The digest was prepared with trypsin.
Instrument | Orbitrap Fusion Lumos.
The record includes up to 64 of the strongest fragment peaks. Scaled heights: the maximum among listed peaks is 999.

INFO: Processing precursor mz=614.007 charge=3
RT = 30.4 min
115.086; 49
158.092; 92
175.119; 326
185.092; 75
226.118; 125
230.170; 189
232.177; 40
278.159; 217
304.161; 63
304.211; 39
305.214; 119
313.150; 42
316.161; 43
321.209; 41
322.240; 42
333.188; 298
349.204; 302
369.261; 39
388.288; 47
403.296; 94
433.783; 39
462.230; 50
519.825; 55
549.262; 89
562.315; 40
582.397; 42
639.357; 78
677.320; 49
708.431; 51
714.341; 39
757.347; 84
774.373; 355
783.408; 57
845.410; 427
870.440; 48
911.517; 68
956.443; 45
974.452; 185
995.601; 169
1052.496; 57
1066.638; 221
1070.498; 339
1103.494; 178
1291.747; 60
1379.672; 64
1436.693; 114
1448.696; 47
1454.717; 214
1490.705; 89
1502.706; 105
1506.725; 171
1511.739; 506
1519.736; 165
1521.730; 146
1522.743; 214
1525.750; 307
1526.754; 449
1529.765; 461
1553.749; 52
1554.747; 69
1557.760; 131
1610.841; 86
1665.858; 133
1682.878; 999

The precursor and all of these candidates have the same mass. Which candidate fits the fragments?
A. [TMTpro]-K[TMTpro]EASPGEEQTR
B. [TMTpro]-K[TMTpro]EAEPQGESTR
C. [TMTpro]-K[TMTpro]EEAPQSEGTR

C
Per candidate, the matched b and y ions number 5 for A, 10 for B and 14 for C.

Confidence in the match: 0.99
Marked peaks: 175.119 y1 +R, 333.188 y3 +GT, 462.230 y4 +E, 549.262 y5 +S, 677.320 y6 +Q, 774.373 y7 +P, 845.410 y8 +A, 974.452 y9 +E, 1103.494 y10 +E, 369.261 b1 2+ +[TMTpro]-K[TMTpro], 433.783 b2 2+ +E, 995.601 b3 +E, 1066.638 b4 +A, 1291.747 b6 +PQ, 158.092 y1-NH3, 316.161 y3-NH3, 757.347 y7-NH3, 956.443 y9-H2O, 313.150 PQS internal, 305.214 tag ion